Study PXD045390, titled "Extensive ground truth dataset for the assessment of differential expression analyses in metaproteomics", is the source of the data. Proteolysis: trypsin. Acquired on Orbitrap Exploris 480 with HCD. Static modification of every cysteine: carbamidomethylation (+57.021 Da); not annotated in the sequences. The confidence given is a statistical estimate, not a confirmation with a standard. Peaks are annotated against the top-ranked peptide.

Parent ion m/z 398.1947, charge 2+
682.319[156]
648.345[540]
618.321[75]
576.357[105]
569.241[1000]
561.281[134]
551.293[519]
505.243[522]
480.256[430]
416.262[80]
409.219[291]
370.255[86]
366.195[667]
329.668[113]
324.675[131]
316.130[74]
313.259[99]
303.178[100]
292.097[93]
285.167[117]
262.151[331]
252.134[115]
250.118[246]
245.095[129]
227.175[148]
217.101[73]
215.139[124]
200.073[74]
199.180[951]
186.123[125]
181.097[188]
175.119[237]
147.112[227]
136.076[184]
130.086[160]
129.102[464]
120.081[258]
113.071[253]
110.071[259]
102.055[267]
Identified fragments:
175.119,y1 +R
262.151,y2 +S
409.219,y3 +F
480.256,y4 +A
551.293,y5 +A
648.345,y6 +P
324.675,y6 2+
245.095,b2 +M[Oxidation]P
316.130,b3 +A
181.097,b2-CH4SO
252.134,b3-CH4SO
217.101,a2
366.195,precursor-CH4SO 2+
120.081,immonium F
Rank 1: M[Oxidation]PAAFSR, 99%
Molecular formula: C34H54N10O10S | Theoretical neutral mass: 794.3745 Da | Precursor mass error: +0.4 ppm | Intensity explained: 39% | Bond coverage: 6 of 6 | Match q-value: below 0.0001